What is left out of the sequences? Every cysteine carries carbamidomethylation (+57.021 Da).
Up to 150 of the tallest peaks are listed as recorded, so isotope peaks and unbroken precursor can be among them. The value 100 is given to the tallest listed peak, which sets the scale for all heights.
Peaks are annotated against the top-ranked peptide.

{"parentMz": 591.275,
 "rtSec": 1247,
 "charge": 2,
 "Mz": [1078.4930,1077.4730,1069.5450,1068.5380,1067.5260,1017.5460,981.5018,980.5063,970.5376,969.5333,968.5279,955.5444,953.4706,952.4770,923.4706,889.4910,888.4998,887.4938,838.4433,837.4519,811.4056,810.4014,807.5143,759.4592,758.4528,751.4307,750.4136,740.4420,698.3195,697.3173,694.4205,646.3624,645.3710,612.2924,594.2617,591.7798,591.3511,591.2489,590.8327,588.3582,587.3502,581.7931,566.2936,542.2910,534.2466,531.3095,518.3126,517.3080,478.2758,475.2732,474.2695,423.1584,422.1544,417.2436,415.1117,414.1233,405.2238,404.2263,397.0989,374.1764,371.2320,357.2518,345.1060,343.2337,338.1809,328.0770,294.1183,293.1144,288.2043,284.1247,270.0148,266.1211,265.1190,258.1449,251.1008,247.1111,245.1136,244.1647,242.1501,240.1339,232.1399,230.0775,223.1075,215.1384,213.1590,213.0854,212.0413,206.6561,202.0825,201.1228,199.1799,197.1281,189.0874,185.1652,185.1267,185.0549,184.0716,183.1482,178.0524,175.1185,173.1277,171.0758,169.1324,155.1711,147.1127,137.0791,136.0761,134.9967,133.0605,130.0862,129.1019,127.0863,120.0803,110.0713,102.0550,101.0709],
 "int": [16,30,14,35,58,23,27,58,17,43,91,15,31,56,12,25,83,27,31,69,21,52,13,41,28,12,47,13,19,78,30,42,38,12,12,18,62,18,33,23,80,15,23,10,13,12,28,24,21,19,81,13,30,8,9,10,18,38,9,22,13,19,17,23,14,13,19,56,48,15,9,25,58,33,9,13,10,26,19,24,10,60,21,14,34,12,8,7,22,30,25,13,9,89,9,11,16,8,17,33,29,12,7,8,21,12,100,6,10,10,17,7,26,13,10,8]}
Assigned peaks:
y1	175.1185
y2	288.2043
y3	417.2436
y4	474.2695
y5	587.3502
y6	750.4136
y7	837.4519
y8	952.4770
y9^2+	534.2466
b2	230.0775
b3	345.1060
b3-17	328.0770
b4-18	414.1233
b4-17	415.1117
a2	202.0825
E immonium	102.0550
Y immonium	136.0761
Y immonium M+1	137.0791
y4 M+1	475.2732
y5 M+1	588.3582
Match: NDDSYLGELR - 99%
Modifications: none
Explained intensity: 24%
Backbone bonds with an ion: 9 of 9
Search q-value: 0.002
Species: Homo sapiens
Precursor neutral mass: 1180.535 Da

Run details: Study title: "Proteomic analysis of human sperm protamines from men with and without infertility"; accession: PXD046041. Sample organism: Homo sapiens. Sample conditions: material: sperm; extract: acid-extracted protamines, gel bands of protamine 1 and 2. Digestion protease: trypsin. What were the spectra measured on? Orbitrap Fusion Lumos.